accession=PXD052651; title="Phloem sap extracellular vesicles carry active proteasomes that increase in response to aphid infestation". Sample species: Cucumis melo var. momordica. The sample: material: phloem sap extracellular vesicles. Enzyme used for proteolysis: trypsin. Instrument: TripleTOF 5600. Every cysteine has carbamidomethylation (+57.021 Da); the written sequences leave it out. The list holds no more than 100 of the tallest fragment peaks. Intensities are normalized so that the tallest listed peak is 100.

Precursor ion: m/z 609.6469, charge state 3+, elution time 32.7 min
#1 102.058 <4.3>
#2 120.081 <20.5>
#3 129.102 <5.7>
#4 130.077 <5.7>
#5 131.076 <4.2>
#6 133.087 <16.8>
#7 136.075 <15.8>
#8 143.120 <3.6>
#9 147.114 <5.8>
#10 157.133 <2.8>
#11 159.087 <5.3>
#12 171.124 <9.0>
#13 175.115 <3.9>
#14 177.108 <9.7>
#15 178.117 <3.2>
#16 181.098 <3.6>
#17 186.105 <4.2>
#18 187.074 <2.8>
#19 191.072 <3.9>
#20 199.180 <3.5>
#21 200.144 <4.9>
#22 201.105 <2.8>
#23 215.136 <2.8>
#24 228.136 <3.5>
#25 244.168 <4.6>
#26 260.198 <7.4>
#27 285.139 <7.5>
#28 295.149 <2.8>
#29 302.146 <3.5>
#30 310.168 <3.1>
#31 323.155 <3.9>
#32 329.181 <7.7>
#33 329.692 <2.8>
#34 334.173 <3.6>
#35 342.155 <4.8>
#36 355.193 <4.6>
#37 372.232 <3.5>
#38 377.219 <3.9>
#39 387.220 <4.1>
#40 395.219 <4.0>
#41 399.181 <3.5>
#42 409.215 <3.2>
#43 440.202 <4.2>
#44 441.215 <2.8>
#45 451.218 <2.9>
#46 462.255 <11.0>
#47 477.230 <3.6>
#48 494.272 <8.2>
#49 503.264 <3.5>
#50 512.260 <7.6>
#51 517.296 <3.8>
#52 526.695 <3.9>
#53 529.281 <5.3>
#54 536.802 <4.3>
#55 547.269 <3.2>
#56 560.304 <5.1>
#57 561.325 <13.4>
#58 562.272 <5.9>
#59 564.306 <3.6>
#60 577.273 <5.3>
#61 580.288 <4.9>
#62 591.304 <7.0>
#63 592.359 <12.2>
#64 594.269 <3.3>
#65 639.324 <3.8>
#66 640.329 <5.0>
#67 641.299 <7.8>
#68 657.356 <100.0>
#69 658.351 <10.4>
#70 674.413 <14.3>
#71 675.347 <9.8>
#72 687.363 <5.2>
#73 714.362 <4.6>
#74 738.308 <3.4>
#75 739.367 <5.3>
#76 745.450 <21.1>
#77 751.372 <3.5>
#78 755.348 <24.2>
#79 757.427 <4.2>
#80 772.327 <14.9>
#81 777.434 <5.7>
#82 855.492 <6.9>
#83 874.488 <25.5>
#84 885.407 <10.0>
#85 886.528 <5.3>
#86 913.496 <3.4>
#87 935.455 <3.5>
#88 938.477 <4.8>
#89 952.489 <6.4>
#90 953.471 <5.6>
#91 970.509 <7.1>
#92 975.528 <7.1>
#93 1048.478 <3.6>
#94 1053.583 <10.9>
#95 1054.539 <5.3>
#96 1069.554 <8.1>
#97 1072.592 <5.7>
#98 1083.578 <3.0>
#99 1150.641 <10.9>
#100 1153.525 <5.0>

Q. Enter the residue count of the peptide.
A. It has 17 residues.

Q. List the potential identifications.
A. FHGVAENPTEAIVSDLK (0.99)

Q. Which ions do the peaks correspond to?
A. {"120.081": "imm. F", "129.102": "y1-H2O", "147.114": "y1", "228.136": "int GVA", "260.198": "y2", "285.139": "b2", "342.155": "b3", "462.255": "y4", "477.230": "b9++", "512.260": "b5", "536.802": "y10++", "561.325": "y5", "577.273": "b11++", "641.299": "b6", "658.351": "y12++", "674.413": "y6", "738.308": "b7-NH3", "745.450": "y7", "755.348": "b7", "874.488": "y8", "935.455": "b9-H2O", "975.528": "y9", "1072.592": "y10", "1153.525": "b11"}

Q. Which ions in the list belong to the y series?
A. y1, y2, y4, y5, y6, y7, y8, y9, y10 and y12.

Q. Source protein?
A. endo-polygalacturonase (E6C27_scaffold65G003060, A0A5A7SWQ6), residues 19 to 35; number of other genes with the same peptide: 1.

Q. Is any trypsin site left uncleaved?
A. No missed cleavages.

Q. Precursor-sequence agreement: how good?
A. By calculation the m/z is 609.6476, which means an error of -1.2 ppm.